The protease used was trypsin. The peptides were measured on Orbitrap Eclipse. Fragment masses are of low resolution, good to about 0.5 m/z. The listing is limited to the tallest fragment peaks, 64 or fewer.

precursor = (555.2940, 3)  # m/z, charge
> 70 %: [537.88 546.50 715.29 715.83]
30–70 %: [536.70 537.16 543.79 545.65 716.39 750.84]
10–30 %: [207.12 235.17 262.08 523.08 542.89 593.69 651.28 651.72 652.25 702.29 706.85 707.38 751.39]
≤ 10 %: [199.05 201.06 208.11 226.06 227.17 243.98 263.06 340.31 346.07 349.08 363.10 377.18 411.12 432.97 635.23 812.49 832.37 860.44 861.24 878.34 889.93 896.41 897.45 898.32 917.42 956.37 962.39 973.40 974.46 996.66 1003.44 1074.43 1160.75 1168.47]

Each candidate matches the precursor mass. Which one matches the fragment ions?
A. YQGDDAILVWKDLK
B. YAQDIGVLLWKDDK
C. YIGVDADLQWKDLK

B, peptide YAQDIGVLLWKDDK.

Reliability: 99%
Labelled peaks: 207.12 = a2; 235.17 = b2; 262.08 = y2; 363.10 = b3; 377.18 = y3; 537.16 = y9++; 593.69 = y10++; 635.23 = b11-H2O++; 651.72 = y11++; 702.29 = b12++; 706.85 = y12-NH3++ or y12-H2O++; 715.29 = y12++; 750.84 = y13++; 860.44 = b8; 917.42 = y7; 973.40 = b9; 974.46 = b9 iso1